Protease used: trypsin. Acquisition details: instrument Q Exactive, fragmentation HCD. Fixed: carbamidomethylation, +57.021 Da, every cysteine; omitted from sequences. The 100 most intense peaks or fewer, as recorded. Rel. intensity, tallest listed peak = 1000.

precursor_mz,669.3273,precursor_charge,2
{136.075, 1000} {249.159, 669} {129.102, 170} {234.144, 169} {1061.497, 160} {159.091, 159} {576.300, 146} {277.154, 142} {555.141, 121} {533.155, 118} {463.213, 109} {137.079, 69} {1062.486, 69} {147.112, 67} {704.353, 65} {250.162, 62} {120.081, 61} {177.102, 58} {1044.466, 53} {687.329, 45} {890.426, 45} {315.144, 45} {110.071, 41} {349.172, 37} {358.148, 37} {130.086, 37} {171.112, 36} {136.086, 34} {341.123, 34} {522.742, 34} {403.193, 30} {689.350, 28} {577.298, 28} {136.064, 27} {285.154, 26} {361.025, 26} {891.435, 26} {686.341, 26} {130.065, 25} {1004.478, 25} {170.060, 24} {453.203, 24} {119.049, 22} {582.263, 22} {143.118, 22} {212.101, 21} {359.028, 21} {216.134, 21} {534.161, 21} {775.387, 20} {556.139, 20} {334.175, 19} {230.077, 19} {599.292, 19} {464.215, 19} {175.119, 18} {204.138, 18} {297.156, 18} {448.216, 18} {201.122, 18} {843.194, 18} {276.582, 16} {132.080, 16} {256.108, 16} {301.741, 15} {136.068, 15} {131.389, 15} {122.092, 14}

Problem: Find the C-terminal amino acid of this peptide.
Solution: Lysine, K.

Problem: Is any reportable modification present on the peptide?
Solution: No modification to report.

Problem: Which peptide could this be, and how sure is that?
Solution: YLGNWQLNDSK
Reliability: near certain

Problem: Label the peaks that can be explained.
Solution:
ion	m/z
y1	147.112
y2	234.144
y3	349.172
y4	463.213
y5	576.300
y6	704.353
y7	890.426
y8	1004.478
y9	1061.497
b2	277.154
b3	334.175
b4	448.216
y1-H2O	129.102
y1-NH3	130.086
y2-H2O	216.134
y6-H2O	686.341
y6-NH3	687.329
y9-NH3	1044.466
y9-NH3^2	522.742
a2	249.159
internal-LG-CO	143.118
internal-LG	171.112
internal-ND	230.077
internal-LGN	285.154
internal-WQ	315.144
internal-GNW	358.148
imm Y	136.075
imm W	159.091
imm Y M+1	137.079
a2 M+1	250.162
y4 M+1	464.215
y5 M+1	577.298
y7 M+1	891.435